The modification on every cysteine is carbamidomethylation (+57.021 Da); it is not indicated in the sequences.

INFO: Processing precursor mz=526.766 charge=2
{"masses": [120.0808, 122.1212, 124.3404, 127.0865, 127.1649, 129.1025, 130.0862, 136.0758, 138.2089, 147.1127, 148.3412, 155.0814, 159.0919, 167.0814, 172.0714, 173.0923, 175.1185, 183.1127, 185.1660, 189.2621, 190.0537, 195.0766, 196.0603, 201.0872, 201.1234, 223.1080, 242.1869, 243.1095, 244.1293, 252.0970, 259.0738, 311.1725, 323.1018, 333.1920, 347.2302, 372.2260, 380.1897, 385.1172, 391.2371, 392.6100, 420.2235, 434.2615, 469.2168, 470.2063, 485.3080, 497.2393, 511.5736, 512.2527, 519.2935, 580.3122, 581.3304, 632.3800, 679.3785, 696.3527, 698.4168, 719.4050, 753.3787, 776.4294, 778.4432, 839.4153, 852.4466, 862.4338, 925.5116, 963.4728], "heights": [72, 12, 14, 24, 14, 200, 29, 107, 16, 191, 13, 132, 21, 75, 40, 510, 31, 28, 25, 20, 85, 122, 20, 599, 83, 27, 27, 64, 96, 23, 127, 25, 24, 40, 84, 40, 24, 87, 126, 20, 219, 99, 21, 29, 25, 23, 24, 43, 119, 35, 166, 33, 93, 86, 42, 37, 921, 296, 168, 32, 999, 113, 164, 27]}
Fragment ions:
120.0808 F immonium
129.1025 y1-18
130.0862 y1-17
147.1127 y1
173.0923 a2
183.1127 internal-SL-18
201.0872 b2
201.1234 internal-SL
242.1869 y2-18
347.2302 y3
434.2615 y4
581.3304 y5
696.3527 y6
753.3787 y7
852.4466 y8
963.4728 y9-18
Possible sequences: {"AEVGDFSSLK": "99%"}
Formula: C46H73N11O17 | Monoisotopic mass: 1051.5186 Da | Bond coverage: 7 of 9 | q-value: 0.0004 | Source protein: Carboxypeptidase D-like isoform X1 (LOC113502763, A0A7E5WJC2) | Protein positions: 556-565

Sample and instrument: The study covers Spodoptera frugiperda and Trichoplusia ni. Experimental condition: strain: High Five; material: cells; extract: tryptic peptides, high pH reversed-phase prefractionated; method: MaxQuant Andromeda peak list, HCD FTMS. The digesting enzyme was trypsin. The peak lists were processed by MaxQuant, which moves fragments of known charge to their 1+ m/z.